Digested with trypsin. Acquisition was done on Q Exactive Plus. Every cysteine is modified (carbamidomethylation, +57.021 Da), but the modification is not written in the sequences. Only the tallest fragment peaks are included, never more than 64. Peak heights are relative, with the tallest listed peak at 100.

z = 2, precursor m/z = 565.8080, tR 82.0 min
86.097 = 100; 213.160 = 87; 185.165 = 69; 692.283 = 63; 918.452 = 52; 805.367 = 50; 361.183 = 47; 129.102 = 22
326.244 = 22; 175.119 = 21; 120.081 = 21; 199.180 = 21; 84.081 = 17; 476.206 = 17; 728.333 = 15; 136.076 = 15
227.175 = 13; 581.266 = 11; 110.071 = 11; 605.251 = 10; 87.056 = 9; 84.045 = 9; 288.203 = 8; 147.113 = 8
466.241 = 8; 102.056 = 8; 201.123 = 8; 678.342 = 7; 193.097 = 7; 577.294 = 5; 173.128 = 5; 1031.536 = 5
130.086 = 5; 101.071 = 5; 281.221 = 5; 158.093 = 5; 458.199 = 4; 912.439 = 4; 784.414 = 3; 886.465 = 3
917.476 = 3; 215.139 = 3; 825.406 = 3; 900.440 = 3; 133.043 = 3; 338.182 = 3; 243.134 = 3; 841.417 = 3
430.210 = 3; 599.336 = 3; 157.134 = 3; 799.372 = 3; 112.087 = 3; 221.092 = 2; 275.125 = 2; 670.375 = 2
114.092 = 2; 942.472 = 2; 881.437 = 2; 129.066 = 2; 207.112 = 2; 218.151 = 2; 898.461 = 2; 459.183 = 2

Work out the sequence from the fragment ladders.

A neutral mass of 1129.601 Da follows from the precursor at m/z 565.8080 with charge 2+.

From the C-terminus, the y series, with water plus one proton (19.018) as its origin:
y1 175.119: +156.101 = R
y? 361.183: +186.064 = maybe W, or A + D, or E + G; order not shown
y? 476.206: +115.023 = perhaps D
y? 605.251: +129.045 = E
y? 692.283: +87.032 = S
y? 805.367: +113.084 = L/I
y? 918.452: +113.085 = L/I
y? 1031.536: +113.084 = L/I
Taking the last y ion from MH+ leaves 99.07 = V

Stepping through the b ions from the N-terminus, beginning from a proton (1.007):
b2 213.160: +212.153 = maybe L/I + V; order not shown
b3 326.244: +113.084 = L/I

The steps fix VLLLSE[115.023 Da][186.064 Da]R, where a mass stands for residues that they leave open. L = Leu or Ile.

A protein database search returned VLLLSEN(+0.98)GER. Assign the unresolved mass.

115.023 Da is N(+0.98), whose residues add up to 115.027.
186.064 Da is GE, whose residues add up to 186.064.
Whole peptide: calculated 1129.598 Da, measured 1129.601.

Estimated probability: 0.99
Peak annotations:
- y1, 175.119
- y3, 361.183
- y4, 476.206
- y5, 605.251
- y6, 692.283
- y7, 805.367
- y8, 918.452
- y9, 1031.536
- b2, 213.160
- b3, 326.244
- y1-NH3, 158.093
- y4-H2O, 458.199
- y4-NH3, 459.183
- y8-H2O, 900.440
- a2, 185.165
- internal-LS-CO, 173.128
- internal-LL-CO, 199.180
- internal-LS, 201.123
- internal-LL, 227.175
- immonium E-H2O, 84.045
- immonium L/I, 86.097
- immonium E, 102.056
- immonium R-NH3, 112.087